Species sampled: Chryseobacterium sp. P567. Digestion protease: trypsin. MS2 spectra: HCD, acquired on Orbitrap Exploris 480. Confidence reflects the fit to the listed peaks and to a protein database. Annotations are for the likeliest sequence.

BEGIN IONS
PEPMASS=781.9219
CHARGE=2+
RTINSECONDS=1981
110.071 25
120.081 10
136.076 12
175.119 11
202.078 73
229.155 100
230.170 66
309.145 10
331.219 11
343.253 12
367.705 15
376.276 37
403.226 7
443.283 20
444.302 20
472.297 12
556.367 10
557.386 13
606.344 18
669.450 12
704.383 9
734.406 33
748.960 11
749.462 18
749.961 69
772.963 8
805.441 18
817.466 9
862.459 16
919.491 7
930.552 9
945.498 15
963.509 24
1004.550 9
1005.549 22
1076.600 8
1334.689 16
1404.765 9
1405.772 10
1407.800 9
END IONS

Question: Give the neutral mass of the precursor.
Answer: The calculation (m/z − 1.00728) × 2 returns 1561.829 Da.

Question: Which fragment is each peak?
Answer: y2 +PL (229.155) | b3 +(+229.16)-GGV (443.283) | b4 +Y (606.344) | b5 +Q (734.406) | b6 +A (805.441) | b7 +G (862.459) | b8 +T (963.509) | b9 +L (1076.600) | b12 +SGN (1334.689) | b8-18 (945.498) | imm. Y (136.076) | whole tag (230.170)

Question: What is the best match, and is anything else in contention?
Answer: (+229.16)-GGVYQAGTLSGNPL - confident

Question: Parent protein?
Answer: Glutamate-1-semialdehyde 2,1-aminomutase (hemL, A0AAD1DVB4, Chryseobacterium indologenes), residues 292 to 305; it is shared, with other genes numbering 1.

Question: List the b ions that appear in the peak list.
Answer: b3, b4, b5, b6, b7, b8, b9 and b12.

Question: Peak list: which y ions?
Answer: y2.

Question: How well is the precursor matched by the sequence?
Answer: The theoretical m/z is 781.9224, which gives an error of -0.7 ppm.